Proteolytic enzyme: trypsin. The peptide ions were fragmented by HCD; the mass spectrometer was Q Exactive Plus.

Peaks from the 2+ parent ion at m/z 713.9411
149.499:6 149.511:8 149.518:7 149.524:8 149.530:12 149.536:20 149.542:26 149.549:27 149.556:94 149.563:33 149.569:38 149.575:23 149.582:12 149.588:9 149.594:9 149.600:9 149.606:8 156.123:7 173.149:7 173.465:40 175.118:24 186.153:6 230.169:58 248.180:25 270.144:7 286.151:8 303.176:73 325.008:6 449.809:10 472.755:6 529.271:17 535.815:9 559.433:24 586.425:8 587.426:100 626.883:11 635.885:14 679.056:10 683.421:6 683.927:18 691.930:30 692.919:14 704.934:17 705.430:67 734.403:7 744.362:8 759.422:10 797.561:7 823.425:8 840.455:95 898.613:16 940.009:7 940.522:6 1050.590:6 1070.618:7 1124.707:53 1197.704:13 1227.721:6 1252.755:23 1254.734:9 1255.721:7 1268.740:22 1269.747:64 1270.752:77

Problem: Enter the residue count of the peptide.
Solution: Residues: 8.

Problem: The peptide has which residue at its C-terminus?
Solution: R = arginine.

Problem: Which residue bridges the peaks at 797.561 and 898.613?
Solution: The difference is 101.052, which corresponds to threonine (T), residue mass 101.048.

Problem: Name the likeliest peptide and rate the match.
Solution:
1. [+229.1629]-K[+229.1629]PLTPEQR - fairly confident

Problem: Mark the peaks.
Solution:
- y1, 175.118
- tag ion, 230.169
- y2-NH3, 286.151
- y2, 303.176
- b4++, 449.809
- y4, 529.271
- a1, 559.433
- b1, 587.426
- b7++, 626.883
- parent-H2O++, 704.934
- parent-NH3++, 705.430
- b3, 797.561
- y7-NH3, 823.425
- y7, 840.455
- b4, 898.613
- b6, 1124.707
- b7, 1252.755